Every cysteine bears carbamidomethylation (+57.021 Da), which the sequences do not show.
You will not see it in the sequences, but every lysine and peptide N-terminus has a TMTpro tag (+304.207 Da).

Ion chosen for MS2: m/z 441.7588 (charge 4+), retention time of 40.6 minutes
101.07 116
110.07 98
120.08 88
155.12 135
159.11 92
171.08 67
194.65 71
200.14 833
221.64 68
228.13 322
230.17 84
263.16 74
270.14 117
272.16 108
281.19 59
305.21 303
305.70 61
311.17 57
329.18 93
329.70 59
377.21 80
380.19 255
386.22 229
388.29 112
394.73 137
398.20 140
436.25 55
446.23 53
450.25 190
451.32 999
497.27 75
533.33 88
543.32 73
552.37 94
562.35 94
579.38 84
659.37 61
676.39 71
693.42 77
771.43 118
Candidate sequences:
1. HTLN[Deamidated]QIDSVK (probable, 95%)
PTMs: deamidation on N4
Monoisotopic mass: 1763.0074 Da
Precursor mass error: -0.8 ppm
Matched intensity: 41%
Bonds covered: 5 of 9
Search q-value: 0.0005
Precursor neutral mass: 1763.006 Da
Order taken from the database: L3-N4, I6-V9
Annotation: 101.07 Q immonium; 110.07 H immonium; 221.64 b1++; 263.16 b2-H2O++; 272.16 b2++; 305.21 cleaved tag; 377.21 b4-H2O++; 386.22 b4++; 450.25 b5++; 451.32 y1; 543.32 b2; 771.43 b4

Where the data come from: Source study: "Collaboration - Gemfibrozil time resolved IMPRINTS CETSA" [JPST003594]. The sample was sourced from Homo sapiens. PC3 cells treated with gemfibrozil or DMSO, heat-challenged at several temperatures, soluble proteins digested, TMT16 labelled and pooled per temperature, fractionated offline, analysed on a Q Exactive. The sample: strain: PC3; fraction: 8. The digestion used trypsin. Which instrument and fragmentation? Q Exactive and HCD.